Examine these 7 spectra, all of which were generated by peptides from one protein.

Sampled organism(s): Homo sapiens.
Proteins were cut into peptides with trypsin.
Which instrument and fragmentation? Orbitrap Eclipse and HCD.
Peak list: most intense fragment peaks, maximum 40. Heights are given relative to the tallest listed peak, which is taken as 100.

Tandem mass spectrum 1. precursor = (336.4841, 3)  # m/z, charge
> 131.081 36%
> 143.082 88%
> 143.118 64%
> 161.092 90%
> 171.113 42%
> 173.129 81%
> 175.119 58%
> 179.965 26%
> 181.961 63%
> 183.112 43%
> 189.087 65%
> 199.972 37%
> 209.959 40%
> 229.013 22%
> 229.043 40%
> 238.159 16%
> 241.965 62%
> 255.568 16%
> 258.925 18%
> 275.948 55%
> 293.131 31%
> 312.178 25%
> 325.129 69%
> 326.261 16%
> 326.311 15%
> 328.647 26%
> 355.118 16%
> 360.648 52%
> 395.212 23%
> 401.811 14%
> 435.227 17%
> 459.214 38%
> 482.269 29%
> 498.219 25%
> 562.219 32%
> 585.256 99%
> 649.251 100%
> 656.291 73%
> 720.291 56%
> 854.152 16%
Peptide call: STVASCM(+15.99)HR (confidence 0.99)
Identified fragments:
161.092	a2
175.119	y1
189.087	b2
293.131	y5-CH4SO(2+)
312.178	y2
325.129	y5(2+)
328.647	y6-CH4SO(2+)
360.648	y6(2+)
395.212	y3-CH4SO
459.214	y3
562.219	y4
585.256	y5-CH4SO
649.251	y5
656.291	y6-CH4SO
720.291	y6

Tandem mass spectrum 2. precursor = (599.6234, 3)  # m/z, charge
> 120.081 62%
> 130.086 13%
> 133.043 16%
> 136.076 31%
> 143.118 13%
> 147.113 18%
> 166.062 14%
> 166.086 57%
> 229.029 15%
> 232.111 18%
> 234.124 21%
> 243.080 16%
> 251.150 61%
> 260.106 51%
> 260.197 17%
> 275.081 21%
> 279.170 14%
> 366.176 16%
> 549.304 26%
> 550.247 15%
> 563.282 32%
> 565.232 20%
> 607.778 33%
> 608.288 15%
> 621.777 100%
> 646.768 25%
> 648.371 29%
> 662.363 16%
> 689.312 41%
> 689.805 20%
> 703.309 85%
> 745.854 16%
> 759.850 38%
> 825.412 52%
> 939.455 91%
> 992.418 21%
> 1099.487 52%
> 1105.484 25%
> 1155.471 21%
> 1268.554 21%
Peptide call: LHDSISEEGHHYLIF (confidence 0.99)
Identified fragments:
120.081	imm. F
136.076	imm. Y
166.086	y1
251.150	b2
279.170	y2
366.176	b3
621.777	b11(2+)
703.309	b12(2+)
759.850	b13(2+)
1105.484	b10

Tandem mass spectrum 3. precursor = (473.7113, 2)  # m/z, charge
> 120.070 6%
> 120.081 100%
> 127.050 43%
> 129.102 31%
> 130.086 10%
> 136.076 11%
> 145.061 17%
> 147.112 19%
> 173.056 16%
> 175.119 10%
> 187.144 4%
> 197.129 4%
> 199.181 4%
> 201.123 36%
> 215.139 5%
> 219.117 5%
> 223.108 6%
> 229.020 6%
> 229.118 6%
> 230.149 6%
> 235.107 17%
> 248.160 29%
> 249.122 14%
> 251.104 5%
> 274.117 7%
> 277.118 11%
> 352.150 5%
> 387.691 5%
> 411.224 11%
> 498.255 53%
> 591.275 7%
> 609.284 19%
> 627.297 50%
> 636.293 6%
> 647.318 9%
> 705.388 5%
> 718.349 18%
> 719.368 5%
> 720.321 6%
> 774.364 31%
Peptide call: GDFESYTK (confidence 0.99)
Identified fragments:
120.081	imm. F
129.102	y1-H2O
130.086	y1-NH3
136.076	imm. Y
145.061	a2
147.112	y1
173.056	b2
223.108	internal-SY-CO
230.149	y2-H2O
248.160	y2
249.122	internal-FE-CO
251.104	internal-SY
277.118	internal-FE
352.150	internal-SYT
387.691	y6(2+)
411.224	y3
498.255	y4
609.284	y5-H2O
627.297	y5
774.364	y6

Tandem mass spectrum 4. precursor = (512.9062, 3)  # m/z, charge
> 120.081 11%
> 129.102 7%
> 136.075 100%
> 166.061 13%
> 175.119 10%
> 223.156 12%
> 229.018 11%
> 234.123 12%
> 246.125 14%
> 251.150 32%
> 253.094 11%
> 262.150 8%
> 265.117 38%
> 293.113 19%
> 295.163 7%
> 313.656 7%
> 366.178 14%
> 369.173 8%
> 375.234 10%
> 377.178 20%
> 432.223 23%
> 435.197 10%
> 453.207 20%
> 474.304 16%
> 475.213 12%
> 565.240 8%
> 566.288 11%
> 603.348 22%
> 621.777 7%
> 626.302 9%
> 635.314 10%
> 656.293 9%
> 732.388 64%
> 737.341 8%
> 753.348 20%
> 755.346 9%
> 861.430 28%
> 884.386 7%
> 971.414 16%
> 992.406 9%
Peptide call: LHDSISEEGHHYL (confidence 0.99)
Identified fragments:
136.075	imm. Y
223.156	a2
251.150	b2
253.094	internal-HD
295.163	y2
313.656	y5(2+)
366.178	b3
369.173	y6-H2O(2+)
432.223	y3
435.197	b4-H2O
453.207	b4
475.213	y12(3+)
566.288	b5
621.777	b11(2+)
626.302	y5
635.314	b6-H2O
737.341	y6-H2O
755.346	y6
884.386	y7
971.414	y8

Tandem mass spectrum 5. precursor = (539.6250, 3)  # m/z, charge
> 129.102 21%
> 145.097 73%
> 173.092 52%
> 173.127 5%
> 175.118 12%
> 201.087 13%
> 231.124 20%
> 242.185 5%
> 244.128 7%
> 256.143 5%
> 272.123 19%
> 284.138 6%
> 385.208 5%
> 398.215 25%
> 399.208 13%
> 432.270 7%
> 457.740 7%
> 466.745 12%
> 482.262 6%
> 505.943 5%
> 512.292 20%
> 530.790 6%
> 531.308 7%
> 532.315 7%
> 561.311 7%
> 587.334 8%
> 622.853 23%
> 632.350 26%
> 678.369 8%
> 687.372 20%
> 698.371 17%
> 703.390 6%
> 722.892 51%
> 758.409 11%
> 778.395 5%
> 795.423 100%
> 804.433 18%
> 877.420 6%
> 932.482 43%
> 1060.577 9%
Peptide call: TAAEALKHPWISHR (confidence 0.99)
Identified fragments:
145.097	a2
173.092	b2
175.118	y1
201.087	internal-AE
242.185	internal-LK
244.128	b3
256.143	internal-PW-CO
272.123	internal-AAE
284.138	internal-PW
385.208	internal-AEAL
398.215	y6(2+)
399.208	y3
457.740	y7-H2O(2+)
466.745	y7(2+)
482.262	y12(3+)
505.943	y13(3+)
512.292	y4
530.790	y8(2+)
587.334	y9(2+)
622.853	y10(2+)
678.369	y11-H2O(2+)
687.372	y11(2+)
698.371	y5
722.892	y12(2+)
758.409	y13(2+)
778.395	y6-NH3
795.423	y6
804.433	b8-H2O
932.482	y7
1060.577	y8

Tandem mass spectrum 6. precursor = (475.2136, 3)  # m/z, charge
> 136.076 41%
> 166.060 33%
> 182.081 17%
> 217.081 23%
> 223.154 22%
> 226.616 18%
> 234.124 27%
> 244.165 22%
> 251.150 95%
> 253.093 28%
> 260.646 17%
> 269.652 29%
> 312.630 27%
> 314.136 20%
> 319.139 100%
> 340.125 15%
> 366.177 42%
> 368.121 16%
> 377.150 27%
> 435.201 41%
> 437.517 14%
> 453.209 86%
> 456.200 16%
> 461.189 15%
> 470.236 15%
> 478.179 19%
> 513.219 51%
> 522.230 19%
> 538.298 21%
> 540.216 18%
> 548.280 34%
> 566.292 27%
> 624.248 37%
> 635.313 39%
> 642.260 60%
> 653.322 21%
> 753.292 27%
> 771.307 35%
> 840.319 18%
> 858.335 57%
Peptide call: LHDSISEEGHHY (confidence 0.99)
Identified fragments:
136.076	imm. Y
182.081	y1
217.081	internal-SE
223.154	a2
251.150	b2
253.093	internal-HD
312.630	y5-H2O(2+)
319.139	y2
340.125	internal-HDS
366.177	b3
377.150	y6-H2O(2+)
435.201	b4-H2O
437.517	y11(3+)
453.209	b4
456.200	y3
461.189	internal-EGHH
513.219	y4
538.298	a5
548.280	b5-H2O
566.292	b5
624.248	y5-H2O
635.313	b6-H2O
642.260	y5
653.322	b6
753.292	y6-H2O
771.307	y6
840.319	y7-H2O
858.335	y7

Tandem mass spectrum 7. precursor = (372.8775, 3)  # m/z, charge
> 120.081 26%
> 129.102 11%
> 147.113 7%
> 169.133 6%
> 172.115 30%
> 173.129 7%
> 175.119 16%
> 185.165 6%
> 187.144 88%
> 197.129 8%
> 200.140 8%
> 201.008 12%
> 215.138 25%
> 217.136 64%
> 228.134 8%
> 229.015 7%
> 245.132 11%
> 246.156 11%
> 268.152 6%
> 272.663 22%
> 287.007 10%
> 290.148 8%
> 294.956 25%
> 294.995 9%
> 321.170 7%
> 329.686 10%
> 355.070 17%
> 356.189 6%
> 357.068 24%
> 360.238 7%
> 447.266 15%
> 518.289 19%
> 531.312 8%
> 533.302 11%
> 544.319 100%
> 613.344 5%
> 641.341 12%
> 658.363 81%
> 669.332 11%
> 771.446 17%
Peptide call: MLTINPSK(+57.02)R (confidence 0.90)
Identified fragments:
175.119	y1
187.144	internal-LT-CO
197.129	internal-LT-H2O
200.140	internal-IN-CO
215.138	internal-LT
217.136	a2
228.134	internal-IN
245.132	b2
272.663	y4(2+)
321.170	y5-NH3(2+)
329.686	y5(2+)
360.238	y2
447.266	y3
544.319	y4
641.341	y5-NH3
658.363	y5
771.446	y6

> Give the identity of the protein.
Calcium/calmodulin-dependent protein kinase type II subunit alpha (CAMK2A, Q9UQM7).

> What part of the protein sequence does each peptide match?
LHDSISEEGHHY (75-86), LHDSISEEGHHYL (75-87), LHDSISEEGHHYLIF (75-89), MLTINPSKR (251-259), TAAEALKHPWISHR (261-274), STVASCMHR (275-283), GDFESYTK (364-371).

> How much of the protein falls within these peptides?
Coverage = 55/478 residues = 12%.